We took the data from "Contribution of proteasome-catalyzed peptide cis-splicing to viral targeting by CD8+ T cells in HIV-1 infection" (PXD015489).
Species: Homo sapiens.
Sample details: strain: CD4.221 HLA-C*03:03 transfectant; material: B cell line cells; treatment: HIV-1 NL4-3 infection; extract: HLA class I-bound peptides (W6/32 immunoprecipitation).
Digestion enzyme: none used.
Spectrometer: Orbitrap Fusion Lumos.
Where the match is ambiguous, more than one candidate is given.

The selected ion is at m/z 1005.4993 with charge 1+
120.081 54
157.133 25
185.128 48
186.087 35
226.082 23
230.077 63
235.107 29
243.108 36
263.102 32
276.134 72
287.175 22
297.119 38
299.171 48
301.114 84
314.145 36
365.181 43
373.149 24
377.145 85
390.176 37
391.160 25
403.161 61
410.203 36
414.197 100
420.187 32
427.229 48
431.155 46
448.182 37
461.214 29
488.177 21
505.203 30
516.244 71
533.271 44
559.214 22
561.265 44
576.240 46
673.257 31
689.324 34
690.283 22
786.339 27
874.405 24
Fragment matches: 185.128 -> b2 +LA, 299.171 -> b3 +N, 414.197 -> b4 +D, 561.265 -> b5 +F, 689.324 -> b6 +Q, 874.405 -> b8 +NA, 427.229 -> y4-18, 786.339 -> b7-17, 157.133 -> a2, 533.271 -> a5, 301.114 -> int(AND), 314.145 -> int(QNA), 377.145 -> int(NDF), 390.176 -> int(FQN), 391.160 -> int(DFQ), 448.182 -> int(ANDF), 461.214 -> int(FQNA), 505.203 -> int(NDFQ), 120.081 -> immonium F
Proposed peptide: LANDFQNAL
How sure: confident
Lower-ranked matches: none found
Elemental formula: C44H68N12O15
Explained intensity: 52%
Bonds covered: 6 of 8
Source protein: Protein odr-4 homolog (ODR4, Q5SWX8)
Location: 100-108
Stretches of unproven order: L1-A2, N7-A8